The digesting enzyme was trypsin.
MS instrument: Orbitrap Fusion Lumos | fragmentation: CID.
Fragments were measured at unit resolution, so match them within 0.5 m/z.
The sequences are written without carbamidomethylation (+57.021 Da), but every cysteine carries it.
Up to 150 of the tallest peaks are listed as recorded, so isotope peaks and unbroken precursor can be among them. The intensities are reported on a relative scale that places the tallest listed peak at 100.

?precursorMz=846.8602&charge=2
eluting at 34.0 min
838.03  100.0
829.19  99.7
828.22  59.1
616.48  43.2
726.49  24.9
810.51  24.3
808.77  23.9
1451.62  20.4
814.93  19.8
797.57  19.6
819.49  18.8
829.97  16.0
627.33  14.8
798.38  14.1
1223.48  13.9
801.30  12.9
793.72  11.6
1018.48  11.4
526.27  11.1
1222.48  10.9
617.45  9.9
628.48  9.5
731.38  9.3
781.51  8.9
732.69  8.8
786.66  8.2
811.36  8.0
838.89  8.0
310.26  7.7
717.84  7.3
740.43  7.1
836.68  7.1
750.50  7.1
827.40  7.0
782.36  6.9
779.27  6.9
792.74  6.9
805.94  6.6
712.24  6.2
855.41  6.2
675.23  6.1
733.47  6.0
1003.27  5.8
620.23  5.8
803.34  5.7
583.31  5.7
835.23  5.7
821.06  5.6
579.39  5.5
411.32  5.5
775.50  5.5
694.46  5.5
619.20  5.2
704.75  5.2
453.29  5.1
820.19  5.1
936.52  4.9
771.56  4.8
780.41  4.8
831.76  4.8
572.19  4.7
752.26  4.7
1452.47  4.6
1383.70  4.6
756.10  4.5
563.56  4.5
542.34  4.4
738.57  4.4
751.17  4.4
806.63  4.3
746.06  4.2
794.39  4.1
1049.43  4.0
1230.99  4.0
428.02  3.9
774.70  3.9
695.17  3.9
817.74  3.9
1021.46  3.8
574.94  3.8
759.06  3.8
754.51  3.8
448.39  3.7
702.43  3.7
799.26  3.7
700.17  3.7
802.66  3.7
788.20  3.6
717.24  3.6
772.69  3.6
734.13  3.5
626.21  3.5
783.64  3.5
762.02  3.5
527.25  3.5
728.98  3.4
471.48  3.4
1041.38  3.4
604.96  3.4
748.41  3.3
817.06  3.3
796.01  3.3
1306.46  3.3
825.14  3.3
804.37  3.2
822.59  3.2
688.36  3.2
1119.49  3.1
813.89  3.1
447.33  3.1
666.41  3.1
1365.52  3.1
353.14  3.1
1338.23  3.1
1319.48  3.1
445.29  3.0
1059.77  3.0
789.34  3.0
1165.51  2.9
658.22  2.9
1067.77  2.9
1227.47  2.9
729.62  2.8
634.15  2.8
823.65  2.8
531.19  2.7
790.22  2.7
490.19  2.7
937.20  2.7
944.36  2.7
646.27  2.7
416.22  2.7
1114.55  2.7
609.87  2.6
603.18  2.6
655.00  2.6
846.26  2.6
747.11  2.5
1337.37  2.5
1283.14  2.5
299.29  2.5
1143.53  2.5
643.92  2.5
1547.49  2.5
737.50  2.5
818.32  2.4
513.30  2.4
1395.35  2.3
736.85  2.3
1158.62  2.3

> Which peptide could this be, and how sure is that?
#1 QIGGDGM[+15.9949]M[+31.9898]DITDTYK (0.90)

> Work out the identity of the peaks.
310.26 [y2], 411.32 [y3], 453.29 [b5-H2O], 526.27 [y4], 527.25 [y4 isotope], 627.33 [y5], 675.23 [b7], 726.49 [y13(2+)], 740.43 [y6], 838.03 [prec-H2O(2+)], 855.41 [y7], 1018.48 [y8], 1049.43 [b10-NH3], 1165.51 [y9], 1222.48 [y10], 1365.52 [b13-H2O], 1451.62 [y13], 1452.47 [y13 isotope]